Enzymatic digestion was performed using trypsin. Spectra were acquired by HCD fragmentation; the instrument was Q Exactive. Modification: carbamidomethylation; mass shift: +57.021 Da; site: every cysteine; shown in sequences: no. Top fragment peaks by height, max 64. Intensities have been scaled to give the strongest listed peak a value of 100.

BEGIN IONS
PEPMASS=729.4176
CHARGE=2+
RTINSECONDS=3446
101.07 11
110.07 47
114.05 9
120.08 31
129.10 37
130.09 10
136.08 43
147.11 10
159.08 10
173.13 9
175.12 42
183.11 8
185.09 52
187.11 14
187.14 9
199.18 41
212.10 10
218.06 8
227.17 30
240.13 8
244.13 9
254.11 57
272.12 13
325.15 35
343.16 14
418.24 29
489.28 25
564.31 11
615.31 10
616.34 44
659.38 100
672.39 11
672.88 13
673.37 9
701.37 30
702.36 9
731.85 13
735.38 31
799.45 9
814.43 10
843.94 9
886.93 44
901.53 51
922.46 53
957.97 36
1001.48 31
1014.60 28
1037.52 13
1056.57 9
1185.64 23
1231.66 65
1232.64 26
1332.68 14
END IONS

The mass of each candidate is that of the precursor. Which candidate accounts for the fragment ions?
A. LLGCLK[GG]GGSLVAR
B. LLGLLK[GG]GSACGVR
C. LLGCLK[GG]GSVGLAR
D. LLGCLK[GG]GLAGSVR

It is D, LLGCLK[GG]GLAGSVR. Matched b and y ion counts: 9 for A, 6 for B, 9 for C and 11 for D.

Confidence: near certain
Ion assignments: y1 175.12, a2 199.18, b2 227.17, GSV internal 244.13, y4 418.24, y5 489.28, y11++ 616.34, y7 659.38, y12++ 672.88, b6 799.45, y8 901.53, y9 1014.60, y11 1231.66